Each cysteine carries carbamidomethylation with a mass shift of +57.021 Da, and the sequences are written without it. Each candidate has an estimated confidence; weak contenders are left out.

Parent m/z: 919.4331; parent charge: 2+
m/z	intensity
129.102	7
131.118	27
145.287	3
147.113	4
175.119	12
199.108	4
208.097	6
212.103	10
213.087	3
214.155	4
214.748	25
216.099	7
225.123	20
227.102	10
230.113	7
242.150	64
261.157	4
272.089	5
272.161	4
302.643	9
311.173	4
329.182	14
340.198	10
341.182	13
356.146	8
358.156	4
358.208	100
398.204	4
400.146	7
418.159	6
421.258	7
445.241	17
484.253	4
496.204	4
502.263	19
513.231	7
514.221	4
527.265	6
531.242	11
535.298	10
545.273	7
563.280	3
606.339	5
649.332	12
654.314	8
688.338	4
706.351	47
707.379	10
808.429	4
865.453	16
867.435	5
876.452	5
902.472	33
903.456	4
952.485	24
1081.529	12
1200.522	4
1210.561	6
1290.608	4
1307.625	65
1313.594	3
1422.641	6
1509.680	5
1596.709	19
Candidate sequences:
- LQSSDPEESGTTANFVR, 99%
PTMs: none; Formula: C76H120N22O31; Precursor mass error: +1.4 ppm; Share of listed intensity explained: 48%; Cleavages seen: 14 of 16; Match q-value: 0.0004; Source protein: Clu domain-containing protein (LOC100825002, I1IDE0); Observed mass: 1836.852 Da; Residues the ladder does not order: L1-Q2, F15-V16
Fragment assignments:
- y1, 175.119
- int(PE-CO), 199.108
- int(DP), 213.087
- a2, 214.155
- int(QS), 216.099
- b2-NH3, 225.123
- int(PE), 227.102
- b2, 242.150
- b3-H2O, 311.173
- b3, 329.182
- int(PEE), 356.146
- b4-H2O, 398.204
- int(QSSD), 418.159
- y3, 421.258
- b5-H2O, 513.231
- b5-NH3, 514.221
- b5, 531.242
- y4, 535.298
- y5, 606.339
- y12++, 654.314
- y6, 707.379
- y7, 808.429
- y8, 865.453
- y9, 952.485
- y10, 1081.529
- y11, 1210.561
- y12-NH3, 1290.608
- y12, 1307.625
- y13, 1422.641
- y14, 1509.680
- y15, 1596.709

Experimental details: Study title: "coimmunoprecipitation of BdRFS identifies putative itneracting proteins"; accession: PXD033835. The sample comes from Brachypodium distachyon. The sample: material: leaf; health: healthy; extract: co-immunoprecipitation eluate, in-gel trypsin digest. The enzyme used for digestion was trypsin. The instrument was Q Exactive HF, and the fragmentation method was HCD.